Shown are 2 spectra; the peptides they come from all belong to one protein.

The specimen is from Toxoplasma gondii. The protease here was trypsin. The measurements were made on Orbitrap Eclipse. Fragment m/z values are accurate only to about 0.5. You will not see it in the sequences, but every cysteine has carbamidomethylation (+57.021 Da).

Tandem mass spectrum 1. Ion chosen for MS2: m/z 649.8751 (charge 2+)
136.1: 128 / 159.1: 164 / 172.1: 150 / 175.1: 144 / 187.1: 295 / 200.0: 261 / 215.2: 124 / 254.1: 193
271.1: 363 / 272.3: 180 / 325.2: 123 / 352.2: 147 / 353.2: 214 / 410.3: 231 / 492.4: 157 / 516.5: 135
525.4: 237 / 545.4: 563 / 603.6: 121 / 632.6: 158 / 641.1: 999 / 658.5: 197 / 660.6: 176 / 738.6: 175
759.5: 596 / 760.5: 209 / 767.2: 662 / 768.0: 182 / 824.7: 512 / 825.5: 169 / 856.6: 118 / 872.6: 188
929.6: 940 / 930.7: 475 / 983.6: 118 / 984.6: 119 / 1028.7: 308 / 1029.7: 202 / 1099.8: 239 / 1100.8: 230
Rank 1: QAAVGLTLPATTR
Confidence: near certain, 99%
Ion assignments: prec-H2O^2 = 641.1 | y9 = 929.6 | y7 = 759.5 | y5 = 545.4 | y9 13C = 930.7 | b3 = 271.1 | y10 = 1028.7 | y11 = 1099.8 | b5-NH3 = 410.3 | b4-NH3 = 353.2 | y7 13C = 760.5 | y10 13C = 1029.7 | y6 = 658.5 | b3-NH3 = 254.1 | y8 = 872.6 | a2 = 172.1 | b4-H2O = 352.2 | y1 = 175.1

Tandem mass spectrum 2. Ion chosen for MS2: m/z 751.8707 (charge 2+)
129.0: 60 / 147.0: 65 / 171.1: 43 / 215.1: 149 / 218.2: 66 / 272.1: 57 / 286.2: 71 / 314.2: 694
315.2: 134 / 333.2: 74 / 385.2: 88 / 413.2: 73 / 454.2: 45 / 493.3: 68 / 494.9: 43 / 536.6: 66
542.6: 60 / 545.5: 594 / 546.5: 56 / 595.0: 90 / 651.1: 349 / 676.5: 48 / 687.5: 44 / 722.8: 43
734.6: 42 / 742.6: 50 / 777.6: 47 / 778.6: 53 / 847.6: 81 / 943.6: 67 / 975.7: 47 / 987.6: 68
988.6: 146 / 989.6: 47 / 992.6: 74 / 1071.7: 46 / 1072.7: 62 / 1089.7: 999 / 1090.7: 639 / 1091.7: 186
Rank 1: SDPLDKTADQVDAK
Confidence: near certain, 99%
Ion assignments: y12^2 = 651.1 | a4 = 385.2 | y8 = 847.6 | y3 = 333.2 | b4 = 413.2 | b9 = 943.6 | y2 = 218.2 | y1 = 147.0 | y10-H2O = 1072.7 | y1-H2O = 129.0 | a3 = 272.1 | y9 = 975.7 | b10 = 1071.7

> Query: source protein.
Transmembrane protein (TGME49_292360, S8F0K6).

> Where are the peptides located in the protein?
SDPLDKTADQVDAK (642-655), QAAVGLTLPATTR (900-912).

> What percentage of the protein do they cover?
The peptides include 27 of the 1062 residues of the protein (3%).